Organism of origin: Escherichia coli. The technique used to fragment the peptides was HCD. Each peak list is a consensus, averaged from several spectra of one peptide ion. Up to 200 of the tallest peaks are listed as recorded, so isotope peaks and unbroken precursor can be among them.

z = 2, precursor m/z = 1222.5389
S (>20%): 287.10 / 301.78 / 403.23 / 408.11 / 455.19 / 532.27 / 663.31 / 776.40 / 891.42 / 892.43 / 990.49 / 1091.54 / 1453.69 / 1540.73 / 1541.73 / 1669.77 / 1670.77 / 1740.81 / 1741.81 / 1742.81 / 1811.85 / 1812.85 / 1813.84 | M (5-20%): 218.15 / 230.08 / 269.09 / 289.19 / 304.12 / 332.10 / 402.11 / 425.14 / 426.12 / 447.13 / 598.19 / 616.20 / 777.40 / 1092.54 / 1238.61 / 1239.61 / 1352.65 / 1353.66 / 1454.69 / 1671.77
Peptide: DNGC(+57.02)SVAAESTNFTVDLMENAAK [confident]
Modifications: carbamidomethylation on C4 | Calculated mass: 2443.0632 Da | Cleavages seen: 19 of 22 | Protein: Protein FimF (fimF, P08189)
Fragment annotation: 1811.85: y17, 1540.73: y14, 891.42: y8, 1812.85: y17 M+1, 1740.81: y16, 1741.81: y16 M+1, 1669.77: y15, 1541.73: y14 M+1, 776.40: y7, 1091.54: y10, 663.31: y6, 287.10: b3, 532.27: y5, 1670.77: y15 M+1, 403.23: y4, 1813.84: y17 M+2, 892.43: y8 M+1, 990.49: y9, 1742.81: y16 M+2, 1453.69: y13, 1238.61: y11, 1352.65: y12, 1671.77: y15 M+2, 1092.54: y10 M+1, 230.08: b2, 1353.66: y12 M+1, 447.13: b4, 289.19: y3, 1454.69: y13 M+1, 218.15: y2, 777.40: y7 M+1, 1239.61: y11 M+1, 616.20: b6-NH3, 332.10: internal-NGC(+57.02), 269.09: b3-H2O